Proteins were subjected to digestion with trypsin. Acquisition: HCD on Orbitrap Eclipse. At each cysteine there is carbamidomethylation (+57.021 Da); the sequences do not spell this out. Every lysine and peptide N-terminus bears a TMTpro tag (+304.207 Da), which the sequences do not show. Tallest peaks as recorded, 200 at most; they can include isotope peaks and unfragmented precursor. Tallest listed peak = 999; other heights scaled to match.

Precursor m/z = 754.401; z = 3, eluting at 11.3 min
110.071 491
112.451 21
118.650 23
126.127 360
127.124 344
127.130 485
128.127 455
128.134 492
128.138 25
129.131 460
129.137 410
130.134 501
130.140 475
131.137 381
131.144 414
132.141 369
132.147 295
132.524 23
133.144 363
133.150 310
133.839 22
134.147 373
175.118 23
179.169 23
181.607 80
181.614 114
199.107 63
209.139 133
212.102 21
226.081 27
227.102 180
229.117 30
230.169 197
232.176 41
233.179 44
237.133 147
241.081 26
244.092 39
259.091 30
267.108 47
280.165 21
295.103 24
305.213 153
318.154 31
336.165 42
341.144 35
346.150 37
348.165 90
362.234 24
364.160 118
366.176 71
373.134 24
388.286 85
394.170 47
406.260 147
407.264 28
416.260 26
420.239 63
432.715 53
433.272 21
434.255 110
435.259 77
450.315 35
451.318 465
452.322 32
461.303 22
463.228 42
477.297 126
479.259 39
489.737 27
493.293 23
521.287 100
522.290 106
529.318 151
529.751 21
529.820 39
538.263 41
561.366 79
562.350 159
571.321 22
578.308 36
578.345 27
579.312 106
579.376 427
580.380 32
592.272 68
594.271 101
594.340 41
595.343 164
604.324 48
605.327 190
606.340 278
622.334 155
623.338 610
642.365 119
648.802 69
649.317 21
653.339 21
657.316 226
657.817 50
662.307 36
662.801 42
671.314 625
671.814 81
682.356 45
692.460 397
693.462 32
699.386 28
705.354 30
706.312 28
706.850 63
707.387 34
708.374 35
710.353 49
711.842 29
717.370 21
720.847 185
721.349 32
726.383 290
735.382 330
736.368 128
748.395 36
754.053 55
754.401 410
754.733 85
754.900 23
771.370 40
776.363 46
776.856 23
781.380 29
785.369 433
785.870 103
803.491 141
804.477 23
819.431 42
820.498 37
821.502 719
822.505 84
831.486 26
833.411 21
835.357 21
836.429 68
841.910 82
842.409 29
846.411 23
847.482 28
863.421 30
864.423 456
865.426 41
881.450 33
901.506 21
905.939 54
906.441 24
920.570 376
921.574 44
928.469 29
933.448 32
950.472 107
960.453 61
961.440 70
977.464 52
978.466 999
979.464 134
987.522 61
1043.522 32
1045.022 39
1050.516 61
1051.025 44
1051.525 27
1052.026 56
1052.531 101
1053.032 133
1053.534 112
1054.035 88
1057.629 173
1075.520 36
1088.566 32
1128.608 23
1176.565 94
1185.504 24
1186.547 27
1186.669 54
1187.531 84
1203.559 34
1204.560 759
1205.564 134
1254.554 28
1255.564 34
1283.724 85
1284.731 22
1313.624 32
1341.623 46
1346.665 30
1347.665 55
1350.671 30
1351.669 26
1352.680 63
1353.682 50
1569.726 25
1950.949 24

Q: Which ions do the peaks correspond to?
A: {"110.071": "imm. H", "126.127": "reporter ion", "127.124": "reporter ion", "127.130": "reporter ion", "128.127": "reporter ion", "128.134": "reporter ion", "128.138": "reporter ion", "129.131": "reporter ion", "129.137": "reporter ion", "130.134": "reporter ion", "130.140": "reporter ion", "131.137": "reporter ion", "131.144": "reporter ion", "132.141": "reporter ion", "132.147": "reporter ion", "133.144": "reporter ion", "133.150": "reporter ion", "134.147": "reporter ion", "199.107": "PE-CO internal", "209.139": "HV-CO internal", "212.102": "NP internal", "226.081": "EN-H2O internal", "227.102": "PE internal", "229.117": "VE internal", "237.133": "HV internal", "241.081": "EE-H2O internal", "244.092": "EN internal", "259.091": "EE internal", "267.108": "EH internal", "305.213": "tag ion", "341.144": "ENP internal", "346.150": "PEH-H2O internal", "348.165": "EHV-H2O internal", "364.160": "PEH internal", "366.176": "EHV internal", "373.134": "EEN internal", "406.260": "b1", "407.264": "b1 iso1", "451.318": "y1", "452.322": "y1 iso1", "463.228": "PEHV internal", "477.297": "b2", "479.259": "HVEI internal", "529.318": "y6 2+", "529.820": "y6 2+ iso1", "561.366": "y2-H2O", "562.350": "y2-NH3", "578.345": "a3", "579.376": "y2", "580.380": "y2 iso1", "592.272": "PEHVE internal", "606.340": "b3", "642.365": "y8 2+", "662.307": "b9-H2O 2+", "662.801": "b9-NH3 2+", "671.314": "b9 2+", "671.814": "b9 2+ iso1", "692.460": "y3", "693.462": "y3 iso1", "699.386": "y9 2+", "705.354": "PEHVEI internal", "707.387": "a4", "711.842": "b10-H2O 2+", "717.370": "b4-H2O", "720.847": "b10 2+", "721.349": "b10 2+ iso1", "735.382": "b4", "748.395": "precursor-H2O 3+", "754.401": "precursor 3+", "754.733": "precursor 3+ iso1", "776.363": "b11-H2O 2+", "785.369": "b11 2+", "785.870": "b11 2+ iso1", "803.491": "y4-H2O", "804.477": "y4-NH3", "819.431": "y11-H2O 2+", "821.502": "y4", "822.505": "y4 iso1", "836.429": "a5", "841.910": "b12 2+", "842.409": "b12 2+ iso1", "846.411": "b5-H2O", "864.423": "b5", "865.426": "b5 iso1", "905.939": "b13 2+", "906.441": "b13 2+ iso1", "920.570": "y5", "921.574": "y5 iso1", "928.469": "y13 2+", "950.472": "a6", "960.453": "b6-H2O", "961.440": "b6-NH3", "978.466": "b6", "979.464": "b6 iso1", "1057.629": "y6", "1075.520": "b7", "1176.565": "a8", "1186.547": "b8-H2O", "1186.669": "y7", "1187.531": "b8-NH3", "1204.560": "b8", "1205.564": "b8 iso1", "1283.724": "y8", "1284.731": "y8 iso1", "1313.624": "a9", "1341.623": "b9", "1569.726": "b11"}

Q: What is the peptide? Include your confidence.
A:
* TAEEENPEHVEIQK (secure)

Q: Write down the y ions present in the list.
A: y1, y2, y3, y4, y5, y6, y7, y8, y9 and y13.